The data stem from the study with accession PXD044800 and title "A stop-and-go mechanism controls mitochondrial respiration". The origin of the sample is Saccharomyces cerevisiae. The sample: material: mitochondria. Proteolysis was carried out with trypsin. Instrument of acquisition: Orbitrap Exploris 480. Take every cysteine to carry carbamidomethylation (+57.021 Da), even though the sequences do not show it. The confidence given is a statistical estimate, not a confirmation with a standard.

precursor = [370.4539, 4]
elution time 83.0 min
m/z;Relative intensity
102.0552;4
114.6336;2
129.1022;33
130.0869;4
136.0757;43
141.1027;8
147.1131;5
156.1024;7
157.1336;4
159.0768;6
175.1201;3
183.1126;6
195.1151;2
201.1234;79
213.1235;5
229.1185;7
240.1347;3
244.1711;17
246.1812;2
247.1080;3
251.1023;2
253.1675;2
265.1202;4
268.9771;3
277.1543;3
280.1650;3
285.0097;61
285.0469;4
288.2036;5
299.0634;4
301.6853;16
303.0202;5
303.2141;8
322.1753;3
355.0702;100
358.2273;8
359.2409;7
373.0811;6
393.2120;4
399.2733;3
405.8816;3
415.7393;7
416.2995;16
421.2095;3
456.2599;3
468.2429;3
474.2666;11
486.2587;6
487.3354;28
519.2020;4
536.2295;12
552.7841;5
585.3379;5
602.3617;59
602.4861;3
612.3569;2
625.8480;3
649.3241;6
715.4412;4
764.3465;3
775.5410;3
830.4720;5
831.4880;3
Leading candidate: DIKEYDIDALRK (probable)
Modified residues: none
Calculated monoisotopic mass: 1477.7777 Da
Backbone bonds with an ion: 9 of 11
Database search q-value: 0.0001
Measured neutral mass: 1477.786 Da
Annotated peaks: 102.0552 (imm. E), 129.1022 (y1-H2O), 130.0869 (y1-NH3), 136.0757 (imm. Y), 147.1131 (y1), 201.1234 (a2), 229.1185 (b2), 244.1711 (y4^2), 301.6853 (y5^2), 303.2141 (y2), 358.2273 (y6^2), 399.2733 (y3-NH3), 415.7393 (y7^2), 416.2995 (y3), 421.2095 (internal KEY), 456.2599 (internal DALR), 468.2429 (b4-H2O), 486.2587 (b4), 487.3354 (y4), 552.7841 (y9-H2O^2), 585.3379 (y5-NH3), 602.3617 (y5), 649.3241 (b5), 715.4412 (y6), 764.3465 (b6), 830.4720 (y7)